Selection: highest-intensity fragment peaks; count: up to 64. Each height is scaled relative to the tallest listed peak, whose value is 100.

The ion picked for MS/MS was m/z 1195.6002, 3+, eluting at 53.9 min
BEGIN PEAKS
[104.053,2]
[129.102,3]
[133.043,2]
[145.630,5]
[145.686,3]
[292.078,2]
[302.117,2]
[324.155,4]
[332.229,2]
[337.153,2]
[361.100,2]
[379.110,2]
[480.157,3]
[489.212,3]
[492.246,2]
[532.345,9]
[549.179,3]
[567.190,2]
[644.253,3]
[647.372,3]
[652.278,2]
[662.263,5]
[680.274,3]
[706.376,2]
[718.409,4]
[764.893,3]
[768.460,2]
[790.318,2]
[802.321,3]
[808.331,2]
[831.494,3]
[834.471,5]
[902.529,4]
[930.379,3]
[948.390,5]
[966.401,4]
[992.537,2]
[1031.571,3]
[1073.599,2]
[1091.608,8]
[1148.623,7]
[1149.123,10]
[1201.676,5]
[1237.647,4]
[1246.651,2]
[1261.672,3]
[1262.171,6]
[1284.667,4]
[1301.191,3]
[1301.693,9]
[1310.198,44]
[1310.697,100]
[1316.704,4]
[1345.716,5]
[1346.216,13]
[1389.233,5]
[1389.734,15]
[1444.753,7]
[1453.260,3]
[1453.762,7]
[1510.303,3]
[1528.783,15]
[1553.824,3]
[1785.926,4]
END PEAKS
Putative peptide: TSMC(+57.02)SIQSAPPEPATLKGTVPDDAVEALADSLGKK (prob. 0.99)
Formula: C152H254N40O55S2
Share of listed intensity explained: 86%
Cleavages seen: 19 of 34
Protein's organism: Homo sapiens
Measured neutral mass: 3583.779 Da
Residues the ladder does not order: T1-C4, P11-E12, P13-K17, G18-V20, P21-D22, A24-V25, S31-L32, G33-K35
Annotated peaks:
BEGIN PEAKS
[104.053,2] = imm M
[129.102,3] = y1-H2O
[133.043,2] = imm C(cam)
[145.630,5] = none
[145.686,3] = none
[292.078,2] = MC(+57.02) internal
[302.117,2] = b3-H2O
[324.155,4] = PPE internal
[332.229,2] = y3
[337.153,2] = none
[361.100,2] = SMC(+57.02)-H2O internal
[379.110,2] = SMC(+57.02) internal
[480.157,3] = b4
[489.212,3] = C(+57.02)SIQ internal
[492.246,2] = PPEPA internal
[532.345,9] = y5
[549.179,3] = b5-H2O
[567.190,2] = b5
[644.253,3] = none
[647.372,3] = y6
[652.278,2] = a6
[662.263,5] = b6-H2O
[680.274,3] = b6
[706.376,2] = none
[718.409,4] = y7
[764.893,3] = y15++
[768.460,2] = none
[790.318,2] = b7-H2O
[802.321,3] = none
[808.331,2] = b7
[831.494,3] = y8
[834.471,5] = none
[902.529,4] = y9
[930.379,3] = none
[948.390,5] = b9-H2O
[966.401,4] = b9
[992.537,2] = none
[1031.571,3] = y10
[1073.599,2] = none
[1091.608,8] = none
[1148.623,7] = y23++
[1149.123,10] = y23++ 13C
[1201.676,5] = y12
[1237.647,4] = none
[1246.651,2] = none
[1261.672,3] = y25++
[1262.171,6] = y25++ 13C
[1284.667,4] = none
[1301.191,3] = y26-H2O++
[1301.693,9] = y26-NH3++
[1310.198,44] = y26++
[1310.697,100] = y26++ 13C
[1316.704,4] = y13
[1345.716,5] = y27++
[1346.216,13] = y27++ 13C
[1389.233,5] = y28++
[1389.734,15] = y28++ 13C
[1444.753,7] = y29-NH3++
[1453.260,3] = y29++
[1453.762,7] = y29++ 13C
[1510.303,3] = none
[1528.783,15] = y15
[1553.824,3] = none
[1785.926,4] = y18
END PEAKS

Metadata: Sample species: Homo sapiens. The protein sample was treated with trypsin for digestion. Data were collected with HCD fragmentation on Q Exactive.